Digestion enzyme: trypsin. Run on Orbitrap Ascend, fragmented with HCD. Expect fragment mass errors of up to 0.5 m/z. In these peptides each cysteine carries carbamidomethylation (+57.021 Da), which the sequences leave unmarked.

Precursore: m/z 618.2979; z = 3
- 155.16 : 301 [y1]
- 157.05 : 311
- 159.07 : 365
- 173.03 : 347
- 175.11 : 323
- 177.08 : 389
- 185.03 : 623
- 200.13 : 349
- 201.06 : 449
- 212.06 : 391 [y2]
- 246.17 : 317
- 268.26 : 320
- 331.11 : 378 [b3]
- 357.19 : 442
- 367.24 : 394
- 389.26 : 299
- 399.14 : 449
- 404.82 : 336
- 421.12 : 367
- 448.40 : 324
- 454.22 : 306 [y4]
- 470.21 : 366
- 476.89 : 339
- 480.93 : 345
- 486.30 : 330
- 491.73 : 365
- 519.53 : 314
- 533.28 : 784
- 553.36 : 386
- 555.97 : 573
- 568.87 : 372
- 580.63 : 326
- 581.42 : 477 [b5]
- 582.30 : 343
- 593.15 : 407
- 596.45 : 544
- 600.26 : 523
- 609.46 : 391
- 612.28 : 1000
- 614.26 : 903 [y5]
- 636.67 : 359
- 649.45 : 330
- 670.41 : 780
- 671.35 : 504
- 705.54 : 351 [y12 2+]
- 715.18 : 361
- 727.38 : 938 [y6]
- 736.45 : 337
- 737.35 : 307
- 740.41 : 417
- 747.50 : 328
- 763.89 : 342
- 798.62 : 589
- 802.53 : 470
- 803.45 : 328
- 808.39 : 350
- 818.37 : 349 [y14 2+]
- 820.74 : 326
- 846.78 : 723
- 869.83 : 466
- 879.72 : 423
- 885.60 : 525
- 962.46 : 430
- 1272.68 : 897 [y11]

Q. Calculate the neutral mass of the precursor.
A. The value is 1851.872 Da, the product of (m/z − 1.00728) and 3.

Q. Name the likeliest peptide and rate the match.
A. CGILHPGEDFLCLEGK(+8.01)
Posterior probability: 85%
Next best: CGIIHPGEDFLCLEGK(+8.01) 10%

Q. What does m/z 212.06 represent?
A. The m/z 212.06 peak is y2, meaning the last 2 residues (GK), charge 1+.